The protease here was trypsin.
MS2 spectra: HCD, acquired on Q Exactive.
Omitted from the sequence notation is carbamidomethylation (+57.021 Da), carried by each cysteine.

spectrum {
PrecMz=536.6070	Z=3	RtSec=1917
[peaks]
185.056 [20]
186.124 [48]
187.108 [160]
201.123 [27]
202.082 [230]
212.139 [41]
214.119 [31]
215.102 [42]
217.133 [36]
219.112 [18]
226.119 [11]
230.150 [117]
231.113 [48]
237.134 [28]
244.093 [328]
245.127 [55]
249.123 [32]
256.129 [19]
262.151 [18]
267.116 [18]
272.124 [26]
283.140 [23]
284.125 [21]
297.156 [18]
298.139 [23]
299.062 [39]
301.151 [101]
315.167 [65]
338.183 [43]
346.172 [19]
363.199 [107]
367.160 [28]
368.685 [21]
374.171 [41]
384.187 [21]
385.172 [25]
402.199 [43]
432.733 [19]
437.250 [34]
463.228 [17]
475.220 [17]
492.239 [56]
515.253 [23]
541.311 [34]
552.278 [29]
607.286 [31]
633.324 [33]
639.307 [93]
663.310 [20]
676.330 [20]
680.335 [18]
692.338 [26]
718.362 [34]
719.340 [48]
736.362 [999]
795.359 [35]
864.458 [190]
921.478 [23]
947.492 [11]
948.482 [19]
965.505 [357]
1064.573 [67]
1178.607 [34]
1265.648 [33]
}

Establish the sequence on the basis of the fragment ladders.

Precursor m/z 536.6070 at 3+ works out to 1606.799 Da neutral mass.

From a start of water plus a proton (19.018), the y ions read from the C-terminal end:
y2 262.151: +243.133 = a gap that fits D + K, or R + S (order open)
y3 363.199: +101.048 = T
y4 492.239: +129.040 = E
y5 639.307: +147.068 = F
y6 736.362: +97.055 = P
y7 864.458: +128.096 = K
y8 965.505: +101.047 = T
y9 1064.573: +99.068 = V
y10 1178.607: +114.034 = N
y11 1265.648: +87.041 = S
Between the last y ion and the whole peptide (MH+): 342.16 = a gap, left open

Putting the steps together: <342.16>SNVTKPFET<243.133>. This is not a full sequence.

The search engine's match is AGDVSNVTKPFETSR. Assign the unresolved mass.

AGDV weighs 342.154, for the gap of 342.16.
SR weighs 243.133, for the gap of 243.133.
The peptide's calculated mass is 1606.795 Da.

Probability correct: 99%
Assignments:
262.151 y2
363.199 y3
492.239 y4
639.307 y5
736.362 y6
368.685 y6^2+
864.458 y7
432.733 y7^2+
965.505 y8
1064.573 y9
1178.607 y10
1265.648 y11
633.324 y11^2+
244.093 b3
245.127 y2-17
346.172 y3-17
719.340 y6-17
947.492 y8-18
948.482 y8-17
186.124 int. NV-28
187.108 int. VS
201.123 int. VT
202.082 int. SN
212.139 int. TK-18
214.119 int. NV
215.102 int. DV
230.150 int. TK
272.124 int. GDV
283.140 int. VSN-18
297.156 int. NVT-18
301.151 int. VSN
315.167 int. NVT
374.171 int. PFE
402.199 int. SNVT
475.220 int. PFET